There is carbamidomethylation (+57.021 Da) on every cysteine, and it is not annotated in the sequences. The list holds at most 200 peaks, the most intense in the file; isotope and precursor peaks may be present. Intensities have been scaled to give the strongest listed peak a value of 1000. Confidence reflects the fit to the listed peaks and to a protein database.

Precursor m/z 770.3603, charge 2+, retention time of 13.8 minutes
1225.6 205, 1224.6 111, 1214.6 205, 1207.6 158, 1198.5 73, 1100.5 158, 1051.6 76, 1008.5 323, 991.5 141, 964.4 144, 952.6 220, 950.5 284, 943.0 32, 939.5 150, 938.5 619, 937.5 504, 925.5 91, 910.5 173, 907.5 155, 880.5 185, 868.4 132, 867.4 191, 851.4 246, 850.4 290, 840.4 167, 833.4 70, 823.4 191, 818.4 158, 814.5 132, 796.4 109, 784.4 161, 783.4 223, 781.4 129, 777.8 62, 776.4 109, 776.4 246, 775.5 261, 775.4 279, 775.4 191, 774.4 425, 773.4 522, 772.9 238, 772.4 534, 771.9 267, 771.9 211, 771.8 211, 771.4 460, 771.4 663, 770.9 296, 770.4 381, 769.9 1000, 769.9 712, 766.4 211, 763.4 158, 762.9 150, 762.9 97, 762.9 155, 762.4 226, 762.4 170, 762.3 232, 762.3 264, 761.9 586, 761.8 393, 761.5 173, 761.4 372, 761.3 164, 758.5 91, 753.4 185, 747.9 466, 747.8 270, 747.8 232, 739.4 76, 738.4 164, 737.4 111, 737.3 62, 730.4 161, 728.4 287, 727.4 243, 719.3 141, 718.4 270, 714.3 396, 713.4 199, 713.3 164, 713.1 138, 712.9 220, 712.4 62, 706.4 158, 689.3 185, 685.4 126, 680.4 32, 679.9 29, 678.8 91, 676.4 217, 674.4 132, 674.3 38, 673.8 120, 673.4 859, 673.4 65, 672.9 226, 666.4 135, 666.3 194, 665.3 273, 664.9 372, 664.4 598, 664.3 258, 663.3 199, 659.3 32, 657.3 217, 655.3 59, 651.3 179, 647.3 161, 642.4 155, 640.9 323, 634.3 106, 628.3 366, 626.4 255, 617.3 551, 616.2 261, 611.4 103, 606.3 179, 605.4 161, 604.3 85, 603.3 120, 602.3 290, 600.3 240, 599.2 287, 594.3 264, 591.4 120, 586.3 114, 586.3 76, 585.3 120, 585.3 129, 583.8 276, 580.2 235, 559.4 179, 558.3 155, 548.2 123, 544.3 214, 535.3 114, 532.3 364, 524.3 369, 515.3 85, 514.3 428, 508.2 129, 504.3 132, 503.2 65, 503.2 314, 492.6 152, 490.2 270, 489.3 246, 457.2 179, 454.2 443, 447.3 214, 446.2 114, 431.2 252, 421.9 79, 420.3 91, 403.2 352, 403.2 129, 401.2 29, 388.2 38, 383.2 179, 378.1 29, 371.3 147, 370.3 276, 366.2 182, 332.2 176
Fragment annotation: y7++ (388.2), b4+ (403.2), y4+ (489.3), b5-H2O+ (514.3), b5-H2O+ M+1 (515.3), b5+ (532.3), y5-H2O+ (558.3), b6-H2O+ (585.3), b6+ (603.3), y6-H2O+ (655.3), y6+ (673.4), parent-H2O++ (761.4), b7+ (766.4), y7+ (774.4), y7+ M+1 (775.4), b8+ (867.4), b8+ M+1 (868.4), y8+ (937.5), b9+ (964.4), y9-NH3+ (991.5), y9+ (1008.5), b10+ (1051.6), y11+ (1224.6)
Top hit: SDLSEAYTPSLNDK - medium, 80%; else something unlisted - very low, 20%
Observed mass: 1538.706 Da

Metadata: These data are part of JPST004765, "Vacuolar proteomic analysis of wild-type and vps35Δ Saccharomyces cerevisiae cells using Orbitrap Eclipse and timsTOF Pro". Sample from Saccharomyces cerevisiae. Protease for the digest: trypsin. Expect fragment mass errors of up to 0.5 m/z.